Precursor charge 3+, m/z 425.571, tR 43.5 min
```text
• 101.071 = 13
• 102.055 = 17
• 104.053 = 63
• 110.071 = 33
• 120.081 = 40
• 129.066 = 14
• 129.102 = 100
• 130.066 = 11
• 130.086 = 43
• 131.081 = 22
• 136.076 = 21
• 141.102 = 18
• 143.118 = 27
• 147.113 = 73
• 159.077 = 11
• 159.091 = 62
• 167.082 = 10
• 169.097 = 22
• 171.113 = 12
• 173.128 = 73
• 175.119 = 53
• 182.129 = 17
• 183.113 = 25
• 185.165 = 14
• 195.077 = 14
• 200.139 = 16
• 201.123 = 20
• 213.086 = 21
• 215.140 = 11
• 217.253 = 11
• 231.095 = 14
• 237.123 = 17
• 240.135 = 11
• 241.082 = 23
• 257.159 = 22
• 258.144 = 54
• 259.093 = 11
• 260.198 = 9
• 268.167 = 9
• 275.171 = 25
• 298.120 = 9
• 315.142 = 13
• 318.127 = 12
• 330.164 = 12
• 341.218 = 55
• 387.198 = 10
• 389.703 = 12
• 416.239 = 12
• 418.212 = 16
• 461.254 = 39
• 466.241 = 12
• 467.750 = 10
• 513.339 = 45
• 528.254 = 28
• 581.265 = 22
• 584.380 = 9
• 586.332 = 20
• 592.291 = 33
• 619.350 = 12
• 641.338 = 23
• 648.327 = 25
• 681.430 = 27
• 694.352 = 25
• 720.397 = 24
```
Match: QVLVGHLTHDR 99%
Explained intensity: 17%
Protein's organism: Homo sapiens
Neutral mass: 1273.691 Da
Ions assigned: a1 = 101.07, immonium H = 110.07, y1 = 175.12, a2 = 200.14, b3 = 341.22, y6++ = 389.70, b8-NH3++ = 416.24, y7++ = 418.21, y8++ = 467.75, y4 = 528.25, y5 = 641.34
Probably mixed in: VAPAPAVVK (2+, m/z 426.27): y1 = 147.11, b2 = 171.11, b3 = 268.17, y5 = 513.34, y6 = 584.38, y7 = 681.43

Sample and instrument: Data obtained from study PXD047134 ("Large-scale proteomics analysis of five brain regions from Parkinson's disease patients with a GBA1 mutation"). The sample under study is from Homo sapiens. Recorded for this sample: material: brain tissue; clinical group: idiopathic Parkinson's disease. Digestion was done with trypsin. For these measurements the instrument was Q Exactive HF and fragmentation was done by HCD.